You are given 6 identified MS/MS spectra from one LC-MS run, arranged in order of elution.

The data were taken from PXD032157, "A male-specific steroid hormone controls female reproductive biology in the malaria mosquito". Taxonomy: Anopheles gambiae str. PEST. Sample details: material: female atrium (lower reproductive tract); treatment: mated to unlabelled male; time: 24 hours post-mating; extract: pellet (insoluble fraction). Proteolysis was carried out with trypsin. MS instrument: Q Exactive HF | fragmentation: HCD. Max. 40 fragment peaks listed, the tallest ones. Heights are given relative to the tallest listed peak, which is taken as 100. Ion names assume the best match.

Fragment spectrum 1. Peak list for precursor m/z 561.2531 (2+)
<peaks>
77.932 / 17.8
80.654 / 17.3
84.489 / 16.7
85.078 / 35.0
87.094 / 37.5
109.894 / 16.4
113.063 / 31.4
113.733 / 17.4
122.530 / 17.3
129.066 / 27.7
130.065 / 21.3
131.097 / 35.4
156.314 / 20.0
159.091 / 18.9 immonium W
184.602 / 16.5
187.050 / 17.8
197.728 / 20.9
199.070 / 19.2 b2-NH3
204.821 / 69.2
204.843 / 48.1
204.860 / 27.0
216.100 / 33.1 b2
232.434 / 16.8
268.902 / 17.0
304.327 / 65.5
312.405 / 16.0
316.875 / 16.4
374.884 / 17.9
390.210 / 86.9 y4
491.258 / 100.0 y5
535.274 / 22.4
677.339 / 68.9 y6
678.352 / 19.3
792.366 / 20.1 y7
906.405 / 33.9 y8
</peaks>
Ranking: {"TNNDWTGASR": "99%"}
Molecular formula: C45H68N16O18
Observed mass: 1120.492 Da

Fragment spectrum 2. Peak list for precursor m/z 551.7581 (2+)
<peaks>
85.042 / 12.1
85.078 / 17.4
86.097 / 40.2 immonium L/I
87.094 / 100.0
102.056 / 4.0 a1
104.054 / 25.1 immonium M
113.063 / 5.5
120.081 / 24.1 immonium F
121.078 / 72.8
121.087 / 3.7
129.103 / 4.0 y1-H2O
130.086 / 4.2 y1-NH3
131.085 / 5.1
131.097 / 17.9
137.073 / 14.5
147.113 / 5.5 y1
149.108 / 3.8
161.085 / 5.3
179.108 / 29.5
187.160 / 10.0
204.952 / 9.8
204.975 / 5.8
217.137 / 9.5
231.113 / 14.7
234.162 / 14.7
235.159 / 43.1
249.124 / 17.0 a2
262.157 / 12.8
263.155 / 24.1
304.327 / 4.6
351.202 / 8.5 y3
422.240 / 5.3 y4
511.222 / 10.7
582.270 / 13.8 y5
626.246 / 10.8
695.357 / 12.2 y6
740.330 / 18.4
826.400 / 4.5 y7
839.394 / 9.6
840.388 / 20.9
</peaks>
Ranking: {"EFMLC[+57.0215]AGFK": "99%"}
Molecular formula: C50H75N11O13S2
Observed mass: 1101.502 Da

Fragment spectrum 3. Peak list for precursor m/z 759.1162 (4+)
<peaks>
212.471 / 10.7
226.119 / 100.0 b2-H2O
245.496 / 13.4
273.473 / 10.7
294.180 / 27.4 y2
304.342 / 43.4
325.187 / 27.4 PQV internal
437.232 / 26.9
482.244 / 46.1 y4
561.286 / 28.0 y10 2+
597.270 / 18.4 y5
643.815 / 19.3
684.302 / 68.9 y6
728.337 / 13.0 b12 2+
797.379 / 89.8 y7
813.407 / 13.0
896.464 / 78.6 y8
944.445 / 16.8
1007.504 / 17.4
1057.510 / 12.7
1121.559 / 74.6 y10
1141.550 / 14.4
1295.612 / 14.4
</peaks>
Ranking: {"KDLHNPTYDGWQAVDATPQVLSDGMFK": "90%"}
Molecular formula: C135H201N35O43S
Observed mass: 3032.436 Da

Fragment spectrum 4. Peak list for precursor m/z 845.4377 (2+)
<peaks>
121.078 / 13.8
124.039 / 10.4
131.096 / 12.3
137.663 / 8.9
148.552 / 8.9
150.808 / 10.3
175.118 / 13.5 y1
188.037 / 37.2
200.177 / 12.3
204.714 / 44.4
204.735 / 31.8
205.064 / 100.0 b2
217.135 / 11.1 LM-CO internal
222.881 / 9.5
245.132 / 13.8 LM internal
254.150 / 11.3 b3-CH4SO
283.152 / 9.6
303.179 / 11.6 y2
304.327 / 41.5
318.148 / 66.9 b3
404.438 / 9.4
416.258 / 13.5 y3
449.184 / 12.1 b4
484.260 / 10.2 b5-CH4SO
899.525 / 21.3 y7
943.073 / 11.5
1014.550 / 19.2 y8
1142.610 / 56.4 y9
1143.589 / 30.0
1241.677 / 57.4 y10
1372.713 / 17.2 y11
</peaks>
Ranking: {"GM[+15.9949]LMVQDLQELIQR": "99%"}
Molecular formula: C71H124N20O23S2
Observed mass: 1688.861 Da

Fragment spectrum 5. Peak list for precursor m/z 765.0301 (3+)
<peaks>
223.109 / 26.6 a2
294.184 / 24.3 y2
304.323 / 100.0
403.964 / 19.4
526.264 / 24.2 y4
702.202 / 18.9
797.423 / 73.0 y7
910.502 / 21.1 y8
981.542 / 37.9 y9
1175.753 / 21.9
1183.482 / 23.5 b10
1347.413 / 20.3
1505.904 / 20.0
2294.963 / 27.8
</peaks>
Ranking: {"YSSDVC[+57.0215]KDEVEALSALMTFK": "90%"}
Molecular formula: C99H157N23O35S2
Observed mass: 2292.068 Da

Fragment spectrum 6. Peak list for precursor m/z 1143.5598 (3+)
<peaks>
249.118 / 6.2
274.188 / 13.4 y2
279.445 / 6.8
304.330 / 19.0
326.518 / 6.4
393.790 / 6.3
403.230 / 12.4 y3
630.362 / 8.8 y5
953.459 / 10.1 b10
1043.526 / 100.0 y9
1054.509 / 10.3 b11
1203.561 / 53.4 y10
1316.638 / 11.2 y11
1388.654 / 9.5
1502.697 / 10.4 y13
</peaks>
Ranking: {"SLADGPGNQITPTSFAQAAVDALC[+57.0215]PC[+57.0215]GVNIEVR": "90%"}
Molecular formula: C145H234N42O50S2
Observed mass: 3427.658 Da